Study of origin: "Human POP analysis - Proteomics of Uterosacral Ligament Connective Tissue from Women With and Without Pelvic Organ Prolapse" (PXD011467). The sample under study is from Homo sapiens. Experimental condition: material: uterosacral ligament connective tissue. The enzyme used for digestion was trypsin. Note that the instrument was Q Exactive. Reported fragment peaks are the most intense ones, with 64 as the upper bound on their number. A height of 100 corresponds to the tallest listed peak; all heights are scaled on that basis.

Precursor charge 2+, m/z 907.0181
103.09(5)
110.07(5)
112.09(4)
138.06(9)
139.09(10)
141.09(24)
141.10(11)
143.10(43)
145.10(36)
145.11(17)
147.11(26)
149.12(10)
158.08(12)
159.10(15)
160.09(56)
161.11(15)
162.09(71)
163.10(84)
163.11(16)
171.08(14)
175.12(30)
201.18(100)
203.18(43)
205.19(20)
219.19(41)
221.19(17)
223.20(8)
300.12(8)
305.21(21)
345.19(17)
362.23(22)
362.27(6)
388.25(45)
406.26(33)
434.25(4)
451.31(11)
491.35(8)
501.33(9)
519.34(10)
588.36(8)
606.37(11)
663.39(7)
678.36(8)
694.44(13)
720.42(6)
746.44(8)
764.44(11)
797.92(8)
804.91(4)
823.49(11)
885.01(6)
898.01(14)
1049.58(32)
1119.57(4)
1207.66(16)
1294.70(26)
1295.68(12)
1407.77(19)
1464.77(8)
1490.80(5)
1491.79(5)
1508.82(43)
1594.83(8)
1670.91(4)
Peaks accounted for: [(175.12, "y1"), (305.21, "whole tag"), (406.26, "b1"), (491.35, "a2"), (501.33, "b2-H2O"), (519.34, "b2"), (588.36, "b3-H2O"), (606.37, "b3"), (663.39, "b4"), (694.44, "y3"), (746.44, "b5-H2O"), (764.44, "b5"), (823.49, "y4"), (898.01, "parent-H2O++"), (1049.58, "y6"), (1119.57, "b8"), (1207.66, "y8"), (1407.77, "y10")]
Top candidate: (itraq8)-TLSGTPEESK(itraq8)R
Reliability: confident, 99%
Monoisotopic mass: 1812.0203 Da; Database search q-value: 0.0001; Species: Homo sapiens; Residues the ladder does not order: P6-E7, S9-K10